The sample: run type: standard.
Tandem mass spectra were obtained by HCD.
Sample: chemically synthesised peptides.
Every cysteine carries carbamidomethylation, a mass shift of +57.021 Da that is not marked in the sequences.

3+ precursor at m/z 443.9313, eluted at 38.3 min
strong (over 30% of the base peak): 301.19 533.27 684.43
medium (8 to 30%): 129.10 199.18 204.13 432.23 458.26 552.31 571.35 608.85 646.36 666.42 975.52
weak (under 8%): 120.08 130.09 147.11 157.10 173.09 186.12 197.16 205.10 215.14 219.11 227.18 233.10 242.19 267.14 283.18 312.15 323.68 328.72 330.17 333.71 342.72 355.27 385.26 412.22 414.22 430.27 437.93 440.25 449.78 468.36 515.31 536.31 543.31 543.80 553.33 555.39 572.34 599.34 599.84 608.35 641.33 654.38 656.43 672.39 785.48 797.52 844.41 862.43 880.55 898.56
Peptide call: LLKISEITMPGK - 99%
Mods: none; Matched intensity: 87%; Cleavages seen: 11 of 11; Observed mass: 1328.772 Da
Marked peaks: 147.11 is y1 +K; 204.13 is y2 +G; 301.19 is y3 +P; 432.23 is y4 +M; 533.27 is y5 +T; 267.14 is y5++; 646.36 is y6 +I; 323.68 is y6++; 862.43 is y8 +SE; 975.52 is y9 +I; 552.31 is y10++ +K; 608.85 is y11++ +L; 227.18 is b2 +LL; 355.27 is b3 +K; 468.36 is b4 +I; 555.39 is b5 +S; 684.43 is b6 +E; 342.72 is b6++; 797.52 is b7 +I; 898.56 is b8 +T; 449.78 is b8++; 129.10 is y1-H2O; 130.09 is y1-NH3; 186.12 is y2-H2O; 283.18 is y3-H2O; 414.22 is y4-H2O; 543.31 is y10-H2O++; 543.80 is y10-NH3++; 599.84 is y11-H2O++; 666.42 is b6-H2O; 333.71 is b6-H2O++; 880.55 is b8-H2O; 199.18 is a2; 656.43 is a6; 437.93 is prec-H2O+++; 205.10 is int(TM-CO); 215.14 is int(IT); 233.10 is int(TM); 242.19 is int(LK); 312.15 is int(ISE-H2O); 330.17 is int(ISE); 458.26 is int(KISE)